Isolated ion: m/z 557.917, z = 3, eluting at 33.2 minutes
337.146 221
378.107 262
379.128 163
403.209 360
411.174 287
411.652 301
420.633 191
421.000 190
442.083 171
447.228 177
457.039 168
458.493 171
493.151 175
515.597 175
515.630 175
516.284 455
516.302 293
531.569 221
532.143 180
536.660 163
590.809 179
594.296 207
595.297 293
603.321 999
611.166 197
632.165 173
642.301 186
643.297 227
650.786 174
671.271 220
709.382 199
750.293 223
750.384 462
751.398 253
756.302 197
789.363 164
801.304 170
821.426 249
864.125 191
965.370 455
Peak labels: 403.21 (y3) | 516.30 (y4) | 603.32 (y5) | 750.38 (y6) | 821.43 (y7) | 493.15 (b4) | 750.29 (b6) | 642.30 (int(PDKETA))
Peptide call: C[Pyro-carbamidomethyl]HPDKETAFSIMPR
ID confidence: 70%
Observed mass: 1670.729 Da

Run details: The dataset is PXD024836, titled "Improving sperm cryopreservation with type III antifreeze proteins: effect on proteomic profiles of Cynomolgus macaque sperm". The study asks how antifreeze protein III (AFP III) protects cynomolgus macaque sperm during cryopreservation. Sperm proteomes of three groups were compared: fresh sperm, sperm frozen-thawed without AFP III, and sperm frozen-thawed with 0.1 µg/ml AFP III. Recorded for this sample: organism: Macaca fascicularis; material: sperm. Proteins were digested with trypsin. What were the spectra measured on? timsTOF Pro.